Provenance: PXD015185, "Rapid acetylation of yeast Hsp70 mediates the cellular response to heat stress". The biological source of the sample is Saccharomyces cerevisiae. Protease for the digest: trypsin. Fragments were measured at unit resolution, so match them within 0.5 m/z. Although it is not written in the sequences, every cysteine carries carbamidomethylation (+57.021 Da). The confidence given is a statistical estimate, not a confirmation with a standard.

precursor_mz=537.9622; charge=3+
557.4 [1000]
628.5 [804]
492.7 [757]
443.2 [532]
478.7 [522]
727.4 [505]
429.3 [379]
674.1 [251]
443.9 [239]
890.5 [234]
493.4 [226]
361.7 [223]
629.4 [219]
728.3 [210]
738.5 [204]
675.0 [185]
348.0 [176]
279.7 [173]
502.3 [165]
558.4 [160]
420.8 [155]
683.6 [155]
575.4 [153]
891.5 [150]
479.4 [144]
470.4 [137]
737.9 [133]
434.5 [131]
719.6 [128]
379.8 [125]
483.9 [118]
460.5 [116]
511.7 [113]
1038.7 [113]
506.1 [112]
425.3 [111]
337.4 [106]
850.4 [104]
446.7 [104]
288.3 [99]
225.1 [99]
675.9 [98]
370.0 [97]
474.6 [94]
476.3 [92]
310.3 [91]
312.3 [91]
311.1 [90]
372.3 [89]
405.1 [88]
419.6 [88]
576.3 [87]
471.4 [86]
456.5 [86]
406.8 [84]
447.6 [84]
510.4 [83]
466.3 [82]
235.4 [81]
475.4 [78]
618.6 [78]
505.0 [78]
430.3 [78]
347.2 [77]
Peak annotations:
m/z 460.5: y4
m/z 557.4: y5
m/z 628.5: y6
m/z 727.4: y7
m/z 890.5: y8
m/z 674.1: y12^2
m/z 737.9: y13^2
m/z 575.4: b5
m/z 361.7: b6^2
m/z 443.2: b7^2
m/z 719.6: b13^2
m/z 434.5: b7-18^2
m/z 483.9: b8-18^2
m/z 618.6: b11-18^2
m/z 288.3: y2 or b5^2
m/z 492.7: b8^2 or y13^3
m/z 558.4: y5+i
m/z 629.4: y6+i
m/z 728.3: y7+i
m/z 891.5: y8+i
Top hit: HKATHFYVAPTALR (confidence 0.99)
Modifications: none; Elemental formula: C75H114N22O18; Monoisotopic mass: 1610.8681 Da; Precursor mass error: -2.1 ppm; Matched intensity: 51%; Bonds covered: 9 of 13; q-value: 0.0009; Source protein: Acetyl-coenzyme A synthetase 2 (ACS2, P52910); Position in protein: 363-376; Observed mass: 1610.865 Da; Order not shown by the fragments: A3-H5, T11-L13